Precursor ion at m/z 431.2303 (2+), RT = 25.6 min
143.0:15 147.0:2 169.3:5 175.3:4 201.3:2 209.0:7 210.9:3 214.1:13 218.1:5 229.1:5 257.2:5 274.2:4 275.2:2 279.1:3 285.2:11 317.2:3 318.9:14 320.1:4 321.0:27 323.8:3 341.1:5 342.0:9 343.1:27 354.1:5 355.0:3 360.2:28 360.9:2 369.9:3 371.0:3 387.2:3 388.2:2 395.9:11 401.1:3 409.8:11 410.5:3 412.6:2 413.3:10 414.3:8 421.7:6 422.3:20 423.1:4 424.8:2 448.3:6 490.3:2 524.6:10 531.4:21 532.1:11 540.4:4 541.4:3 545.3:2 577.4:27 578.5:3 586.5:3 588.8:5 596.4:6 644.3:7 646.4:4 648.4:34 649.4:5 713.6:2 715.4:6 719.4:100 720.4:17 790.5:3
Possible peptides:
#1 AAAAEMVAK 99%
Intensity explained: 52%
Cleavages seen: 8 of 8
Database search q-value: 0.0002
Measured neutral mass: 860.446 Da
Residues the ladder does not order: none
Assigned peaks: 201.3: y2-NH3; 214.1: b3; 218.1: y2; 257.2: a4; 285.2: b4; 317.2: y3; 360.2: y7 2+; 395.9: y8 2+; 422.3: prec-H2O 2+; 448.3: y4; 545.3: b6; 577.4: y5; 578.5: y5 M+1; 644.3: b7; 648.4: y6; 649.4: y6 M+1; 715.4: b8; 719.4: y7; 720.4: y7 M+1; 790.5: y8

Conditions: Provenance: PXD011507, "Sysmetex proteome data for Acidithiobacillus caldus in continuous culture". organism=Acidithiobacillus caldus. Recorded for this sample: strain: DSM 8584; genome: GCF_000175575.2; setting: axenic continuous culture, 38 °C; medium: Mackintosh basal salt medium with 5 mM potassium tetrathionate, pH 2.0. The peptides result from digestion with trypsin. Spectra from LTQ Orbitrap Elite, fragmentation method CID. Fragment tolerance: 0.5 m/z.